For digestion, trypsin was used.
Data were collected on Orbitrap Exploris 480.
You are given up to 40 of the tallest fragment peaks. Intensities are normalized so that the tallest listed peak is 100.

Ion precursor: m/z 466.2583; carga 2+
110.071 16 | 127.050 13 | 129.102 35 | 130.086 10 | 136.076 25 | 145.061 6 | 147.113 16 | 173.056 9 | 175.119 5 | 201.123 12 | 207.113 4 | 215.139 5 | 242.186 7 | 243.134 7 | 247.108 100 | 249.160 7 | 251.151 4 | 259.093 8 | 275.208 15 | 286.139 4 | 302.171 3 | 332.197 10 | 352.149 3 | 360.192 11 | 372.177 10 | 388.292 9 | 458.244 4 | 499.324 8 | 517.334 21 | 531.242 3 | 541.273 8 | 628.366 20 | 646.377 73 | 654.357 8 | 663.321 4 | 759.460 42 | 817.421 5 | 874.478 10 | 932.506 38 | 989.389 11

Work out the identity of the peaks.
147.113 = y1 | 275.208 = y2 | 388.292 = y3 | 517.334 = y4 | 646.377 = y5 | 759.460 = y6 | 173.056 = b2 | 286.139 = b3 | 129.102 = y1-H2O | 130.086 = y1-NH3 | 499.324 = y4-H2O | 628.366 = y5-H2O | 145.061 = a2 | 372.177 = internal IEE

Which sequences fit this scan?
GDIEEIKK (confidence 99%)

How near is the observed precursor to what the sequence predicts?
m/z (calc) = 466.2584; error = -0.2 ppm.